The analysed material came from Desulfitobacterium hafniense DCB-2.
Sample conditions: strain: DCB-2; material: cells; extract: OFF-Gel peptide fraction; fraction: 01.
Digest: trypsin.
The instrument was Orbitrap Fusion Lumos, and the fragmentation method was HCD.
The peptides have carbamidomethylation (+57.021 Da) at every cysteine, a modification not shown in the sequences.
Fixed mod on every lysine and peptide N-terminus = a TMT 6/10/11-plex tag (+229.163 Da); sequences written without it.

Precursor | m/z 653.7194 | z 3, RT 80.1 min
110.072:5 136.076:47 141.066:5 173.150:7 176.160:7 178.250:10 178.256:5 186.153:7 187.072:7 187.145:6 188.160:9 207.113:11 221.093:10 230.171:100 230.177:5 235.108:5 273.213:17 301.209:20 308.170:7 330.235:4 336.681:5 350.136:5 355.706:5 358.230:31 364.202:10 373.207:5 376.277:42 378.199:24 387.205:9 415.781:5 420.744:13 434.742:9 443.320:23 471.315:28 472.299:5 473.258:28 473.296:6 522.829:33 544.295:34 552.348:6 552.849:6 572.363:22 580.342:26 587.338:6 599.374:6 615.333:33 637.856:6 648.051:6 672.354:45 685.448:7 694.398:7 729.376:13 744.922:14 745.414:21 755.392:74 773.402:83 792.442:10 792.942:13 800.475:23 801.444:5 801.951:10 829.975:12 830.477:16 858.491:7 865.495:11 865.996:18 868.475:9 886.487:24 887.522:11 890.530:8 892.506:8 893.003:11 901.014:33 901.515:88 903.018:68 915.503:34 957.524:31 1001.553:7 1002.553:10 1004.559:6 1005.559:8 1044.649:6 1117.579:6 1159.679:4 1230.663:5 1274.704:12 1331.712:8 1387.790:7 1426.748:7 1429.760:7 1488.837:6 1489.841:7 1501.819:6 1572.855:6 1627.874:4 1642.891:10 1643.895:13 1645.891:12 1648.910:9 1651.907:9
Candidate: AGITIDDVDKD[-18.0106]K (probable, 85%)
Monoisotopic mass: 1958.1293 Da
Mass error: +3.6 ppm
Matched intensity: 34%
Cleavages seen: 10 of 11
Organism: Desulfitobacterium hafniense
Order not shown by the fragments: V8-D9
Assigned peaks:
m/z 376.28: y1
m/z 473.30: y2
m/z 415.78: y3++
m/z 1044.65: y5
m/z 522.83: y5++
m/z 1159.68: y6
m/z 580.34: y6++
m/z 1274.70: y7
m/z 637.86: y7++
m/z 1387.79: y8
m/z 694.40: y8++
m/z 1488.84: y9
m/z 744.92: y9++
m/z 829.98: y11++
m/z 301.21: b1
m/z 358.23: b2
m/z 471.32: b3
m/z 572.36: b4
m/z 685.45: b5
m/z 800.48: b6
m/z 915.50: b7
m/z 792.44: b11++
m/z 273.21: a1
m/z 330.24: a2
m/z 443.32: a3
m/z 648.05: parent-NH3+++
m/z 230.17: tag ion
m/z 792.94: b11++ 13C
m/z 830.48: y11++ 13C
m/z 1489.84: y9 13C